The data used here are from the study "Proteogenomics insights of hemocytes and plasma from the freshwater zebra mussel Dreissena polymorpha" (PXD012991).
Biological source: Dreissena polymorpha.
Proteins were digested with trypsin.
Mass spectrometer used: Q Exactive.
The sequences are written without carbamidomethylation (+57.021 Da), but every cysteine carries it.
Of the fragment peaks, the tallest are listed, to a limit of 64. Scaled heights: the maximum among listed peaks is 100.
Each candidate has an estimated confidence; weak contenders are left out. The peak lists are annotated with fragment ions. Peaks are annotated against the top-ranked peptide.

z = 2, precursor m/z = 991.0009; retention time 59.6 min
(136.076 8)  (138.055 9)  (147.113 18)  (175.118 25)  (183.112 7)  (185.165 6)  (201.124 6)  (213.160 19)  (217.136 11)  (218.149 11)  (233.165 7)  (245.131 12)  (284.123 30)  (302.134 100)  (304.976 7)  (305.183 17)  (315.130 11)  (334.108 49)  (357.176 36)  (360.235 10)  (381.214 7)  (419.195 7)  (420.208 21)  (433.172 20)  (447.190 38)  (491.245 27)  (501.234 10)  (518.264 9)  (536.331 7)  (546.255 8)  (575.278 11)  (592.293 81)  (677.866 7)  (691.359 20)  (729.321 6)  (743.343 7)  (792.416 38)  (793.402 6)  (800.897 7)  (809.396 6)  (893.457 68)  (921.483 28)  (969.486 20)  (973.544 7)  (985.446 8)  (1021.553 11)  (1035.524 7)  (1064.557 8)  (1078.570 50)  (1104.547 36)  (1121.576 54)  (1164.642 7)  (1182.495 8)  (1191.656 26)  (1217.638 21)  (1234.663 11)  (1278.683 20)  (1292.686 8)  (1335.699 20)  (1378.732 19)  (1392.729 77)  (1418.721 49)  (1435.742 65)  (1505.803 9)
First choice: not identified
Precursor neutral mass: 1979.987 Da